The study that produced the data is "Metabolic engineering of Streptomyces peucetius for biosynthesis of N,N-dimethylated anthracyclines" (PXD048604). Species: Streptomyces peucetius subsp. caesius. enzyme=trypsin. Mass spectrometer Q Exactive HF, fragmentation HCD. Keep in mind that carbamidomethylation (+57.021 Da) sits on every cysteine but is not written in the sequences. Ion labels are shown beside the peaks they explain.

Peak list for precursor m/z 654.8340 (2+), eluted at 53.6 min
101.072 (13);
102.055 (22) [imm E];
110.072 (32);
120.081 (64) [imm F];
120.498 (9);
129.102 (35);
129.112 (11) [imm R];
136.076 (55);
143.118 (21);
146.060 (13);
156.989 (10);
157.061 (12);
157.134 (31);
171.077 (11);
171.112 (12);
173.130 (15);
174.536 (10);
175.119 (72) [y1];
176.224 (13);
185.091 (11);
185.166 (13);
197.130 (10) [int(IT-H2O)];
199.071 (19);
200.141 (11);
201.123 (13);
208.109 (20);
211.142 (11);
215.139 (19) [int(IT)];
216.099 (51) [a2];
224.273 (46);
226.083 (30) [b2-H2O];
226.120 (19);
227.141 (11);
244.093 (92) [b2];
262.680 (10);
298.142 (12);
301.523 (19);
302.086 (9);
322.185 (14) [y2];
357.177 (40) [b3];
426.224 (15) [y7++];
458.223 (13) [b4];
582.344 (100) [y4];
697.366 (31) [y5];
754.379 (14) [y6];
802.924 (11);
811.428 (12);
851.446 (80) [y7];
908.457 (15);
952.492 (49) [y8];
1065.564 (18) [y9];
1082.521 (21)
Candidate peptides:
1) NEITPGN(deam)FIFR [0.99]
PTMs: deamidation on N7
Elemental formula: C60H89N15O18
Theoretical neutral mass: 1307.6510 Da
Backbone bonds with an ion: 8 of 10
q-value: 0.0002
Protein: Glycine--tRNA ligase (glyQS, A0ABY6I847)
Species: Streptomyces peucetius
Order not fixed by the main ion series: N1-E2, F8-I9